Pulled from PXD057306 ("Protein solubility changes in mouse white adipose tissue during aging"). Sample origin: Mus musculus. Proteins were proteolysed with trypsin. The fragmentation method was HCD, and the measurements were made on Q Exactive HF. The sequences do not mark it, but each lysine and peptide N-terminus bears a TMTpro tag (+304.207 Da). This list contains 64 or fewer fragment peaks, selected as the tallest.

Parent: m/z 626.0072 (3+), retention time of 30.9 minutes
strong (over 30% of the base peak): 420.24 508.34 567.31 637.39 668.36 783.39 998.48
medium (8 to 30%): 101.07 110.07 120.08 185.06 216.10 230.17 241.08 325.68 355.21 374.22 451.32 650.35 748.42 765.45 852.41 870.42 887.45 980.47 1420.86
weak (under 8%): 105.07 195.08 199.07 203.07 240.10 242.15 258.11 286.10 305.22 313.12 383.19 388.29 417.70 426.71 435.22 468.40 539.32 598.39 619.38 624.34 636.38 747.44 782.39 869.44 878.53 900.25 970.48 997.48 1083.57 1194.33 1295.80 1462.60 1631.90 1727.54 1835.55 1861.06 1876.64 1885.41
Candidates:
1. DFTDSQLQEGK (high, 99%)
Formula: C69[13C]14H132N16[15N]4O28 | Mass error: +6.7 ppm | Matched intensity: 75% | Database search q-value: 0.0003 | Protein match: Transgelin (Tagln, P37804) | Residues: 162-172 | Protein's organism: Mus musculus | Residues the ladder does not order: none
Explained peaks: 451.32 is y1, 508.34 is y2, 637.39 is y3, 765.45 is y4, 878.53 is y5, 420.24 is b1, 567.31 is b2, 668.36 is b3, 783.39 is b4, 870.42 is b5, 998.48 is b6, 619.38 is y3-H2O, 747.44 is y4-H2O, 748.42 is y4-NH3, 374.22 is y4-H2O++, 650.35 is b3-H2O, 852.41 is b5-H2O, 980.47 is b6-H2O, 539.32 is a2, 970.48 is a6, 185.06 is int DS-H2O, 203.07 is int DS, 216.10 is int SQ, 240.10 is int QE-H2O, 242.15 is int QL, 258.11 is int QE, 101.07 is imm. Q, 120.08 is imm. F, 305.22 is intact tag